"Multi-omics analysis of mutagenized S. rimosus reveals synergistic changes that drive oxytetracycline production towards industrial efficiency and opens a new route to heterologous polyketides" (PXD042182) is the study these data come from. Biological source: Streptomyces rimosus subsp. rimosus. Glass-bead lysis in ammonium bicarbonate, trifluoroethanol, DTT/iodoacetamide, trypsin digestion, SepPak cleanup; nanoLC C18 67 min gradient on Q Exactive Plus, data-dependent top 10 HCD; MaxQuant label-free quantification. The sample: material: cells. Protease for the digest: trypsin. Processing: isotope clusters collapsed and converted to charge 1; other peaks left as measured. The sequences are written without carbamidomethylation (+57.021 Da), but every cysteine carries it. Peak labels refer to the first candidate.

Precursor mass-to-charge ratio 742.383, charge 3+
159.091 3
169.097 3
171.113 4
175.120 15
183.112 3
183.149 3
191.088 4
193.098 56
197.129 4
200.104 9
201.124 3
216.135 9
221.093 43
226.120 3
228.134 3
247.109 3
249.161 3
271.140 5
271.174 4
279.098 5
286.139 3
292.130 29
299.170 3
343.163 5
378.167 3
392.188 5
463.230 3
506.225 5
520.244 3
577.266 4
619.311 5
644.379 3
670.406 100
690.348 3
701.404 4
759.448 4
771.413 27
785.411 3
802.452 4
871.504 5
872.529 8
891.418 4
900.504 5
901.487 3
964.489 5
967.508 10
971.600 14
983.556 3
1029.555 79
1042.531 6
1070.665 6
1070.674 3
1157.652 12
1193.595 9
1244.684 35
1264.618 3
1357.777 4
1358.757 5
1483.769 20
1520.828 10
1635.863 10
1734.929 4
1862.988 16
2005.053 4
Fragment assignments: 159.091 [imm. W] | 171.113 [internal AV] | 175.120 [y1] | 183.112 [internal IS-H2O] | 193.098 [a2] | 200.104 [internal AAG] | 201.124 [internal IS] | 216.135 [internal SK] | 221.093 [b2] | 228.134 [internal GAV] | 271.140 [internal AAGA] | 271.174 [y2-NH3] | 279.098 [internal DY] | 286.139 [internal AVD] | 292.130 [b3] | 299.170 [internal AGAV] | 343.163 [internal GAVD] | 378.167 [internal VDY] | 670.406 [y5] | 967.508 [y17++] | 1029.555 [y8] | 1157.652 [y9] | 1244.684 [y10] | 1357.777 [y11] | 1520.828 [y12] | 1635.863 [y13] | 1734.929 [y14] | 1862.988 [y16] | 2005.053 [y18]
Shortlist:
1. GYAAGAVDYISKPFDPWVLR: 99%
Modifications: none | Molecular formula: C106H153N25O28 | Theoretical neutral mass: 2224.1317 Da | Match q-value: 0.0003